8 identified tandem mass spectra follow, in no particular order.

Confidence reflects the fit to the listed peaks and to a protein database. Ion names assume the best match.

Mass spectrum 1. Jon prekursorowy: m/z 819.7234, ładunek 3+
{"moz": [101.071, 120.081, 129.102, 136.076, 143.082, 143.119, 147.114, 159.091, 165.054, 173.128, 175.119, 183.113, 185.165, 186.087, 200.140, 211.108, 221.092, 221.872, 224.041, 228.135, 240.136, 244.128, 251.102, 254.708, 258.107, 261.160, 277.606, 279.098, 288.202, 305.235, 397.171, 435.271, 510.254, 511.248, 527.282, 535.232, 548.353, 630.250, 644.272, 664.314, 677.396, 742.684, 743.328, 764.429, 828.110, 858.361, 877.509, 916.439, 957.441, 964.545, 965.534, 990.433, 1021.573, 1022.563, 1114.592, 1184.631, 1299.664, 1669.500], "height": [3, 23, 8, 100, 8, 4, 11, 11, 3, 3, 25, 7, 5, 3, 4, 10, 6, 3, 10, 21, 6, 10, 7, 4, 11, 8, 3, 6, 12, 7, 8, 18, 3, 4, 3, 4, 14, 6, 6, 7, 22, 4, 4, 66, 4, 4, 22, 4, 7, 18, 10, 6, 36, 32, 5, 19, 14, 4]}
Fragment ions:
| m/z | ion |
|---|---|
| 136.076 | immonium Y |
| 764.429 | y6 |
| 1021.573 | y9 |
| 175.119 | y1 |
| 120.081 | immonium F |
| 877.509 | y7 |
| 677.396 | y5 |
| 228.135 | b2 |
| 1184.631 | y10 |
| 435.271 | y3 |
| 964.545 | y8 |
| 1299.664 | y11 |
| 548.353 | y4 |
| 288.202 | y2 |
| 159.091 | immonium W |
| 258.107 | int AAD |
| 211.108 | b2-NH3 |
| 244.128 | int TAA |
| 261.160 | int LF |
| 143.082 | int AA |
| 251.102 | int DY-CO |
| 644.272 | b5 |
| 279.098 | int DY |
| 221.092 | int YG |
| 743.328 | b6 |
| 200.140 | a2 |
| 858.361 | b7 |
Best match: LNWDDVDGTAADYGSLSELFIR (prob. 99%)
PTMs: none
Bond coverage: 15 of 21
Species: Bacillus subtilis
Precursor neutral mass: 2456.148 Da

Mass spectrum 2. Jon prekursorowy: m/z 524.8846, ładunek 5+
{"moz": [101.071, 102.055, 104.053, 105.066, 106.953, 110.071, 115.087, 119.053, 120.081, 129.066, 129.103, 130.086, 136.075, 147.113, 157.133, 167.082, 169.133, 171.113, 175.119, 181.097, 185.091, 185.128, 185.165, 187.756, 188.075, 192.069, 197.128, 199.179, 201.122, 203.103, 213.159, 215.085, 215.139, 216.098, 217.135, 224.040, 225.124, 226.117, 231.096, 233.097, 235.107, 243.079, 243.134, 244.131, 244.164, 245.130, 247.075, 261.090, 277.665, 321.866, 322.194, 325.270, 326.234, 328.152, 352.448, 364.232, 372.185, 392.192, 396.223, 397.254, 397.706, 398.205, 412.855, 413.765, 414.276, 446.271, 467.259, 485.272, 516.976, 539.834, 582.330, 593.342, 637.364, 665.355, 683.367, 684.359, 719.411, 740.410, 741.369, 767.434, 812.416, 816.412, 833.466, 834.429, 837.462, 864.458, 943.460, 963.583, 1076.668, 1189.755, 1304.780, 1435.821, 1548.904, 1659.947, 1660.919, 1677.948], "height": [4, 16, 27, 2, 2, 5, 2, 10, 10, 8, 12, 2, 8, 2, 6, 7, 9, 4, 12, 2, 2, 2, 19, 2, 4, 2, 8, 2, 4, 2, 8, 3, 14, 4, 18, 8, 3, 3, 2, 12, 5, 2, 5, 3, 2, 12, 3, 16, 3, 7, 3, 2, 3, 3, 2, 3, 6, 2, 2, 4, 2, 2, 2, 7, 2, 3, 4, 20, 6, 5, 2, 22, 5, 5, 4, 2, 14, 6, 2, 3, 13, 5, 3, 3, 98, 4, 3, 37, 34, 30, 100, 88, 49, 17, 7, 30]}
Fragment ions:
| m/z | ion |
|---|---|
| 1304.780 | y11 |
| 1435.821 | y12 |
| 1548.904 | y13 |
| 963.583 | y8 |
| 1076.668 | y9 |
| 1189.755 | y10 |
| 1677.948 | y14 |
| 104.053 | immonium M |
| 485.272 | b5 |
| 185.165 | int VL-CO |
| 217.135 | int LM-CO |
| 1659.947 | y14-H2O |
| 102.055 | immonium E |
| 261.090 | int EM |
| 215.139 | int EL-CO |
| 812.416 | b8 |
| 233.097 | int EM-CO |
| 175.119 | y1 |
| 245.130 | int LM |
| 169.133 | int PV-CO |
| 129.066 | b2 |
| 213.159 | int VL |
| 197.128 | int PV |
| 413.765 | y7++ |
| 321.866 | y8+++ |
| 1660.919 | y14-NH3 |
| 372.185 | b4 |
| 516.976 | y13+++ |
| 110.071 | immonium H |
| 243.134 | int EL |
| 467.259 | b5-H2O |
| 216.098 | a3 |
| 397.254 | y10+++ |
| 683.367 | b7 |
| 101.071 | a2 |
| 225.124 | int EL-H2O |
| 328.152 | int PTE |
| 943.460 | b9 |
| 364.232 | y6++ |
| 247.075 | int MD |
| 244.131 | int DK |
| 243.079 | int EM-H2O |
| 582.330 | b6 |
| 231.096 | int TE |
| 397.706 | b8-H2O++ |
| 203.103 | int TE-CO |
Best match: AGDKLPTEMELMDILHVSRPVLR (prob. 99%)
PTMs: none
Bond coverage: 16 of 22
Species: Bacillus subtilis
Precursor neutral mass: 2619.387 Da

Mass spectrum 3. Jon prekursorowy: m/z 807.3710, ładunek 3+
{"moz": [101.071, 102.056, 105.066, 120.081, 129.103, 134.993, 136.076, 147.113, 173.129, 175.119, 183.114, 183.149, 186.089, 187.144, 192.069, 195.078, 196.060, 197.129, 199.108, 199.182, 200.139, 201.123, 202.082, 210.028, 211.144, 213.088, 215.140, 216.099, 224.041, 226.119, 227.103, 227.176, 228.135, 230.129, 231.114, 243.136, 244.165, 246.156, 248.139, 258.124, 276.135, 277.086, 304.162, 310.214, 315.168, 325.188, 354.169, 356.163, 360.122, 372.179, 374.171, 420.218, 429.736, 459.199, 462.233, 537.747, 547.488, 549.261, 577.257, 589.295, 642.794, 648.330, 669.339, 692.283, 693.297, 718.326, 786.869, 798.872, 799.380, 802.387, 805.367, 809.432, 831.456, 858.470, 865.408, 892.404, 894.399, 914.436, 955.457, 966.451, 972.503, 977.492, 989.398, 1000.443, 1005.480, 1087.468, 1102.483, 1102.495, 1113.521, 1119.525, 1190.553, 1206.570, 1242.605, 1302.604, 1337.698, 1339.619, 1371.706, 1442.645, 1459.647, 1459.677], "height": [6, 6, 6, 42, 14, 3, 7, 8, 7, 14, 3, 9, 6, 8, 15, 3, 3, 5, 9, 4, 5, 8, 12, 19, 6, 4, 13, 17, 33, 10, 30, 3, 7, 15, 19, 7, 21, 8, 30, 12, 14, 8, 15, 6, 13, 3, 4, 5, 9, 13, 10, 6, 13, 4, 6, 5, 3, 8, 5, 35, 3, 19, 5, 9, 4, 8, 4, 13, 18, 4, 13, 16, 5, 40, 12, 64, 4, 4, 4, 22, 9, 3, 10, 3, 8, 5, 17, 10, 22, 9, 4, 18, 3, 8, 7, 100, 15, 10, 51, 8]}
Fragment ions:
| m/z | ion |
|---|---|
| 1459.647 | y13 |
| 120.081 | immonium F |
| 304.162 | y2 |
| 175.119 | y1 |
| 360.122 | b3-H2O |
| 277.086 | b2 |
| 102.056 | a1 |
| 669.339 | y5 |
| 1087.468 | y9 |
| 213.088 | b2-CH4SO |
| 786.869 | y14++ |
| 1000.443 | y8 |
Best match: EM(ox)TVEELLPGAFSSEDLHDER (prob. 90%)
PTMs: oxidation on M2
Bond coverage: 8 of 20
Precursor neutral mass: 2419.091 Da

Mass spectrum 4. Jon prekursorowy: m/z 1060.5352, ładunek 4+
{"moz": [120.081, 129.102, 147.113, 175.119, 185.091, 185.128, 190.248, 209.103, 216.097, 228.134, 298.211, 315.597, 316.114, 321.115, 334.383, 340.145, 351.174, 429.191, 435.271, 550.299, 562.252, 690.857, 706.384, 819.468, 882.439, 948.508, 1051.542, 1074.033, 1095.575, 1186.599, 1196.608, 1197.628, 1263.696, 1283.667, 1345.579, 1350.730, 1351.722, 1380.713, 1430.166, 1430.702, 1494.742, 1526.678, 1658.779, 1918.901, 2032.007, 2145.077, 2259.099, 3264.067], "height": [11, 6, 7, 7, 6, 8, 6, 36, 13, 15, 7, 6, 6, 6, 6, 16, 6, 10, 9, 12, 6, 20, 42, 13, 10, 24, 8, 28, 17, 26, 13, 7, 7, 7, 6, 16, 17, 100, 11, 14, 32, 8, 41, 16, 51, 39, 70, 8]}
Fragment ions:
| m/z | ion |
|---|---|
| 1380.713 | y12 |
| 2259.099 | b20 |
| 2032.007 | b18 |
| 706.384 | y6 |
| 1658.779 | b15 |
| 2145.077 | b19 |
| 209.103 | b2 |
| 1494.742 | y13 |
| 1186.599 | b21++ |
| 948.508 | y8 |
| 690.857 | y12++ |
| 1095.575 | y9 |
| 340.145 | b3 |
| 1918.901 | b17 |
| 228.134 | int IN |
| 819.468 | y7 |
| 1196.608 | y10 |
| 216.097 | int NT |
| 550.299 | y4 |
| 120.081 | immonium F |
| 435.271 | y3 |
| 1283.667 | y11 |
| 175.119 | y1 |
| 185.091 | int PS |
| 562.252 | int PSTFE |
Best match: AHMQENGIDEIIVHAPYIINIGNTTNPSTFELGVDFLR (prob. 99%)
PTMs: none
Bond coverage: 19 of 37
Species: Bacillus subtilis
Precursor neutral mass: 4238.112 Da

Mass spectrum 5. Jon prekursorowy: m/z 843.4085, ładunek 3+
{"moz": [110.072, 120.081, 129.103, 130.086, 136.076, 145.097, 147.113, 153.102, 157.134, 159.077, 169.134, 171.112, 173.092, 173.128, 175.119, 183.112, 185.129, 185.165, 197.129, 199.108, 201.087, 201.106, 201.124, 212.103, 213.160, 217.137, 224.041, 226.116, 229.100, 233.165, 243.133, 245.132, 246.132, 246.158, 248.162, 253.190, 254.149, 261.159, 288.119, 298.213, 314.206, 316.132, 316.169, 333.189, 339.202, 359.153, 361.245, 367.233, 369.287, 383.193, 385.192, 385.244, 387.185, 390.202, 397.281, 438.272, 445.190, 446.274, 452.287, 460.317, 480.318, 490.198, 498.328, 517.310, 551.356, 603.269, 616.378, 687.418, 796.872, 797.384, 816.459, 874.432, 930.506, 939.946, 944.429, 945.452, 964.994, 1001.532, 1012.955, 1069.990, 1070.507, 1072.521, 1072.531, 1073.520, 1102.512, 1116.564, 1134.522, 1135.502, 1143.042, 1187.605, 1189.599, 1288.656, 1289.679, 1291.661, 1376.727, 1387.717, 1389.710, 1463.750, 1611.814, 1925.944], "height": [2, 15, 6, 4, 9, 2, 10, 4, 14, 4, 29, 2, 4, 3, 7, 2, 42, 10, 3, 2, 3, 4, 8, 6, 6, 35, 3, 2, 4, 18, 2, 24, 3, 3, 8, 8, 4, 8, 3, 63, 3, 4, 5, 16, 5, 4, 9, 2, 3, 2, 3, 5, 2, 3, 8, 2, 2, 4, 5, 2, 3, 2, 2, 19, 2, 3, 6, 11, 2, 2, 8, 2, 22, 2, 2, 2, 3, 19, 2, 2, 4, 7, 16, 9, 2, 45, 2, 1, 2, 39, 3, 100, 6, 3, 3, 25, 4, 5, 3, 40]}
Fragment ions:
| m/z | ion |
|---|---|
| 1925.944 | y17 |
| 217.137 | a2 |
| 245.132 | b2 |
| 120.081 | immonium F |
| 147.113 | y1 |
| 136.076 | immonium Y |
| 361.245 | y3 |
| 248.162 | y2 |
| 129.103 | y1-H2O |
| 1289.679 | y11 |
| 316.169 | b3 |
| 1463.750 | y13 |
| 316.132 | int PMS |
| 130.086 | y1-NH3 |
| 385.192 | b4-H2O |
| 1376.727 | y12 |
| 314.206 | int VLT |
| 288.119 | int SAE |
| 460.317 | y4 |
| 110.072 | immonium H |
Best match: LMASAEPMSFSSPDFGHYLVLTK (prob. 90%)
PTMs: none
Bond coverage: 10 of 22
Species: Bacillus subtilis
Precursor neutral mass: 2527.204 Da

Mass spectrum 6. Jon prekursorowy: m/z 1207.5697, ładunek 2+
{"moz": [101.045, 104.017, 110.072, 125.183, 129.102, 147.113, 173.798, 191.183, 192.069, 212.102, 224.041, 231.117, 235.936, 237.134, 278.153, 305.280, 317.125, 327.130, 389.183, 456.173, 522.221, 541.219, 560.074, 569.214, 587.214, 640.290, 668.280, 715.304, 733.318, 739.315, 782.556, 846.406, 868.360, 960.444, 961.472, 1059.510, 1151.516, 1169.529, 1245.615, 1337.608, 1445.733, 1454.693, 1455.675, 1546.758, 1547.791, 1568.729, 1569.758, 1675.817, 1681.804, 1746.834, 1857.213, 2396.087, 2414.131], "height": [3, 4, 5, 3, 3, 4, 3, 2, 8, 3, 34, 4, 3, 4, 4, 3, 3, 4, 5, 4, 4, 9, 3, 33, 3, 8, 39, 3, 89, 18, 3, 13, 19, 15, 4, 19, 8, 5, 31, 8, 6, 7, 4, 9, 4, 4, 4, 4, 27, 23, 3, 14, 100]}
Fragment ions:
| m/z | ion |
|---|---|
| 2414.131 | precursor |
| 733.318 | y6 |
| 668.280 | b6 |
| 569.214 | b5 |
| 1245.615 | y11 |
| 1681.804 | b16 |
| 1746.834 | y16 |
| 1059.510 | y9 |
| 868.360 | b8 |
| 739.315 | b7 |
| 960.444 | y8 |
| 846.406 | y7 |
| 541.219 | a5 |
| 1546.758 | y14 |
| 1151.516 | b11-H2O |
| 1337.608 | b13-H2O |
| 640.290 | a6 |
| 1454.693 | b14 |
| 1445.733 | y13 |
| 1169.529 | b11 |
| 389.183 | y3-H2O |
| 110.072 | immonium H |
| 237.134 | int HV |
| 1568.729 | b15 |
| 278.153 | y2 |
| 1675.817 | y15 |
| 147.113 | y1 |
| 456.173 | int PNDE |
| 522.221 | y4 |
| 327.130 | int PND |
| 317.125 | b3 |
| 715.304 | y6-H2O |
| 212.102 | int PN |
| 129.102 | y1-H2O |
| 587.214 | int PNDEM |
Best match: C[+71.0371]AADHVAETTVSVVNLPNDEMK (prob. 90%)
Species: Bacillus subtilis
Precursor neutral mass: 2413.125 Da

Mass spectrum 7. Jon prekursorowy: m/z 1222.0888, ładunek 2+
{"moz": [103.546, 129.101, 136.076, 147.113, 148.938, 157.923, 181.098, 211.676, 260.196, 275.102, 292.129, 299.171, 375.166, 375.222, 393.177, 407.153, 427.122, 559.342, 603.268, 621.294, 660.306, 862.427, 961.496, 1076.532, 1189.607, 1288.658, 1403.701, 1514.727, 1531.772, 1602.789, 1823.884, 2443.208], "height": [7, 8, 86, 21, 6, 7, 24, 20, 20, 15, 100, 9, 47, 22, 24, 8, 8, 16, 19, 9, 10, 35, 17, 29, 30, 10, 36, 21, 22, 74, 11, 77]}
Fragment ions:
| m/z | ion |
|---|---|
| 292.129 | b2 |
| 136.076 | immonium Y |
| 1602.789 | y14 |
| 375.166 | b3-H2O |
| 1403.701 | y12 |
| 862.427 | y7 |
| 1189.607 | y10 |
| 1076.532 | y9 |
| 393.177 | b3 |
| 1531.772 | y13 |
| 375.222 | y3 |
| 147.113 | y1 |
| 1514.727 | y13-NH3 |
| 260.196 | y2 |
| 603.268 | b5-H2O |
| 961.496 | y8 |
| 559.342 | y5 |
| 275.102 | b2-NH3 |
| 660.306 | b6-H2O |
| 1288.658 | y11 |
| 621.294 | b5 |
| 129.101 | y1-H2O |
| 407.153 | int DGYA |
Best match: YQTLDGYAQDVLDVC[+71.0371]EALDLK (prob. 90%)
Species: Bacillus subtilis
Precursor neutral mass: 2442.163 Da

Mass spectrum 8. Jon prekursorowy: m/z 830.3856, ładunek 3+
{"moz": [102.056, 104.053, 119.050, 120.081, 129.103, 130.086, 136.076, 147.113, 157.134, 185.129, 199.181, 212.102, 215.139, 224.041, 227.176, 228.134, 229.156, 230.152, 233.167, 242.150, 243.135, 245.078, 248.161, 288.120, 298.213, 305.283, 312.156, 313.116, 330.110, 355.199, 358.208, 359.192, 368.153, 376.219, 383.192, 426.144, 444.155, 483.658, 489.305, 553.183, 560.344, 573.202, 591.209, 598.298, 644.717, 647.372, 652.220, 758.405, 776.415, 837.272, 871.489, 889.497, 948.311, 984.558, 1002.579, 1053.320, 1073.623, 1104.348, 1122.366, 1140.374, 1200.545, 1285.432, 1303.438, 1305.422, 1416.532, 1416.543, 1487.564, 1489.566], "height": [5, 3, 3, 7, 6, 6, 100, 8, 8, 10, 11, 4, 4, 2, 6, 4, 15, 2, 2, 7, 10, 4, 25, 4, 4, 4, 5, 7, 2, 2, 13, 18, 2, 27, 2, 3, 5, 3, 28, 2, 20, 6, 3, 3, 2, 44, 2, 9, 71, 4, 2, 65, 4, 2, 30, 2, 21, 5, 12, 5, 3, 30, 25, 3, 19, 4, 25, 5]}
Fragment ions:
| m/z | ion |
|---|---|
| 136.076 | immonium Y |
| 776.415 | y7 |
| 889.497 | y8 |
| 647.372 | y6 |
| 1002.579 | y9 |
| 1285.432 | b12-H2O |
| 489.305 | y4 |
| 376.219 | y3 |
| 1487.564 | b14 |
| 248.161 | y2 |
| 1303.438 | b12 |
| 1073.623 | y10 |
| 560.344 | y5 |
| 1416.532 | b13 |
| 359.192 | y3-NH3 |
| 358.208 | y3-H2O |
| 1122.366 | b11-H2O |
| 199.181 | int LL-CO |
| 243.135 | int LE |
| 185.129 | int LA |
| 758.405 | y7-H2O |
| 147.113 | y1 |
| 157.134 | int LA-CO |
| 242.150 | int IQ |
| 313.116 | b4-H2O |
| 129.103 | y1-H2O |
| 130.086 | y1-NH3 |
| 573.202 | b6-H2O |
| 227.176 | int LL |
| 102.056 | a1 |
| 1140.374 | b11 |
| 444.155 | b5-H2O |
| 298.213 | int LAL |
| 215.139 | int LE-CO |
| 245.078 | int DE |
| 837.272 | b8 |
| 288.120 | int ESA |
| 948.311 | b9-H2O |
| 104.053 | immonium M |
| 591.209 | b6 |
| 871.489 | y8-H2O |
| 984.558 | y9-H2O |
| 230.152 | y2-H2O |
Best match: EGGSMEMDESSYLALLESAIQTK (prob. 99%)
PTMs: none
Bond coverage: 14 of 22
Species: Bacillus subtilis
Precursor neutral mass: 2488.135 Da

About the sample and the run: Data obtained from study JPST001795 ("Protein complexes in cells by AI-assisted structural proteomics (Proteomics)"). Organism(s): Bacillus subtilis subsp. subtilis str. 168. In-cell crosslinking mass spectrometry (DSSO crosslinker) and co-fractionation mass spectrometry were combined to identify protein–protein interactions in Bacillus subtilis 168. The interactions were then modelled with AlphaFold-Multimer. A whole-cell label-free proteome of untreated cells was used to estimate protein abundance. Digestion: trypsin. Acquisition was done on Q Exactive.